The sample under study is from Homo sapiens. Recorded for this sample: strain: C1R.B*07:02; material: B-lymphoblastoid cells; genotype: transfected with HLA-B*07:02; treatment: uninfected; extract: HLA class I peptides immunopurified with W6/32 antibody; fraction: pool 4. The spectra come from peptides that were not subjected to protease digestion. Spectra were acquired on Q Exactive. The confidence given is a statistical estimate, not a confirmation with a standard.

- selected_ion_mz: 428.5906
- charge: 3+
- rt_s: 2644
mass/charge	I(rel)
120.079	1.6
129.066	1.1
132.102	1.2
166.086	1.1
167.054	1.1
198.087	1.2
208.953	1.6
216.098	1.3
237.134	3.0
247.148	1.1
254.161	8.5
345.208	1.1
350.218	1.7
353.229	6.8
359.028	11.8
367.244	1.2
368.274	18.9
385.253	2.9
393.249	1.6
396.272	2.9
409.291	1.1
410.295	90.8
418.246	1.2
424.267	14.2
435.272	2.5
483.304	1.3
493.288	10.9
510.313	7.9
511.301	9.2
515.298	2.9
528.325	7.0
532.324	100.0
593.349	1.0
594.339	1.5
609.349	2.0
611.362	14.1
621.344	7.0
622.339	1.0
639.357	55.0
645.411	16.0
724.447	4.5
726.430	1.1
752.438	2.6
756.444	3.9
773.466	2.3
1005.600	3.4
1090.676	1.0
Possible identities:
1) RPVASQLPRIF (prob. 99%)
Formula: C59H98N18O14 | Calculated mass: 1282.7510 Da | Precursor mass error: -0.8 ppm | Matched intensity: 64% | Backbone bonds with an ion: 9 of 10 | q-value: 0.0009 | From protein: Prohibitin 1 (PHB1, P35232) | Position in protein: 97-107 | Residues whose order the peaks leave open: R1-P2
Peak labels:
166.086	y1
435.272	y3
532.324	y4
645.411	y5
773.466	y6
254.161	b2
353.229	b3
424.267	b4
511.301	b5
639.357	b6
752.438	b7
1005.600	b9
418.246	y3-NH3
515.298	y4-NH3
756.444	y6-NH3
237.134	b2-NH3
493.288	b5-H2O
247.148	b5-H2O++
621.344	b6-H2O
396.272	a4
483.304	a5
611.362	a6
724.447	a7
198.087	SQ-H2O internal
216.098	SQ internal
367.244	LPR internal
120.079	F immonium